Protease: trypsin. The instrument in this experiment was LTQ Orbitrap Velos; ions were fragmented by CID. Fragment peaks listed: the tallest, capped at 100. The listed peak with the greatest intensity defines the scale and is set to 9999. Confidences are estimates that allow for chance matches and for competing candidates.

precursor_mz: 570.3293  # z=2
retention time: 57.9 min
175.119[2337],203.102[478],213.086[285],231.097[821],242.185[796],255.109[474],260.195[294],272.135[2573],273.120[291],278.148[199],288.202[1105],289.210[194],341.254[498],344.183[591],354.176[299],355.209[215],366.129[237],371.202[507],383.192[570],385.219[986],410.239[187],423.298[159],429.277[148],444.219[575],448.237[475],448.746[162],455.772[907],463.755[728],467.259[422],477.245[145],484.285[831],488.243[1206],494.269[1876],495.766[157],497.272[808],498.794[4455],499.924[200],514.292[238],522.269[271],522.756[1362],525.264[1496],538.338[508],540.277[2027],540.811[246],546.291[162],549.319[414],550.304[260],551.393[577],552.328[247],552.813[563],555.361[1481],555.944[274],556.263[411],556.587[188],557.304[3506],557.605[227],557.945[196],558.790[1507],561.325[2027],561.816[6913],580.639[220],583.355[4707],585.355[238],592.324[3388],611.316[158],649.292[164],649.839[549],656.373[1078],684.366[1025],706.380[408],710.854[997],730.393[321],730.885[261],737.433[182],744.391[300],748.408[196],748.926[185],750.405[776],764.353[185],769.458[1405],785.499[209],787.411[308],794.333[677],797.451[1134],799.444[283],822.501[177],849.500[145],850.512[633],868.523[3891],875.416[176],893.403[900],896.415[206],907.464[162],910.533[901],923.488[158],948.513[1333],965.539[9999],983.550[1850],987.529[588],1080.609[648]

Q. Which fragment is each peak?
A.
175.119: y1
557.304: y5
656.373: y6
769.458: y7
868.523: y8
983.550: y9
272.135: b2
371.202: b3
484.285: b4
583.355: b5
737.433: b7
850.512: b8
965.539: b9
273.120: y2-NH3
385.219: y3-H2O
540.277: y5-NH3
255.109: b2-NH3
354.176: b3-NH3
467.259: b4-NH3
948.513: b9-NH3
555.361: a5
561.325: precursor-H2O 2+
561.816: precursor-NH3 2+
383.192: int PGLN[+0.9840]

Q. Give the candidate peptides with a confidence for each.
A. RDVLVPGLN[+0.9840]R
Confidence in the match: 0.99

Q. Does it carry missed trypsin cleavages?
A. 1, located after R1.

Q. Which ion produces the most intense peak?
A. Ion b9 is the peak at m/z 965.539: the first 9 residues (RDVLVPGLN), charge 1+.